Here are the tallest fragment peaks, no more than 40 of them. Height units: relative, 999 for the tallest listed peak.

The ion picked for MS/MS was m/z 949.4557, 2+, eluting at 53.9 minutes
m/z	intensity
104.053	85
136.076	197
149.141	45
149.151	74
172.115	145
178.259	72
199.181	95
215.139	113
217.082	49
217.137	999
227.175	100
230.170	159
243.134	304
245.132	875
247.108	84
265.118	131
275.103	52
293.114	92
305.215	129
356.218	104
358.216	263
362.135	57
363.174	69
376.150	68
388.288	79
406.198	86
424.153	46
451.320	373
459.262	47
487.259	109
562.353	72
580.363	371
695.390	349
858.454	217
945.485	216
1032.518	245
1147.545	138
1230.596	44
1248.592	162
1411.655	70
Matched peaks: a2 217.137, b2 245.132, y1 451.320, y2 580.363, y3 695.390, int. LE 243.134, b3 358.216, y6 1032.518, y4 858.454, y5 945.485, Imm-Y 136.076, y8 1248.592, y7 1147.545, int. YT 265.118, tag ion 305.215, int. LE-CO 215.139, b4 487.259, int. LLE 356.218, int. LL 227.175, int. LL-CO 199.181, int. EY 293.114, int. LEY 406.198, Imm-M 104.053, int. YT-H2O 247.108, y2-H2O 562.353, y9 1411.655, int. EY-H2O 275.103, int. TD 217.082, a4 459.262
Putative peptide: MLLEYTDSSYDEK(+304.21) [0.99]
Calculated mass: 1896.8988 Da
Error: -1.0 ppm
Share of listed intensity explained: 88%
Bonds covered: 11 of 12
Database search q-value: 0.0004
Organism: Mus musculus
Neutral mass: 1896.897 Da
Stretches of unproven order: M1-L2

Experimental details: The material is from Mus musculus. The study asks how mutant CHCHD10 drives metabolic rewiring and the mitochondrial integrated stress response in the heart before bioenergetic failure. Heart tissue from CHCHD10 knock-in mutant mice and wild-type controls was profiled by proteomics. Experimental condition: material: heart. The proteins were cleaved with trypsin. Instrument and fragmentation method: Orbitrap Fusion Lumos, HCD.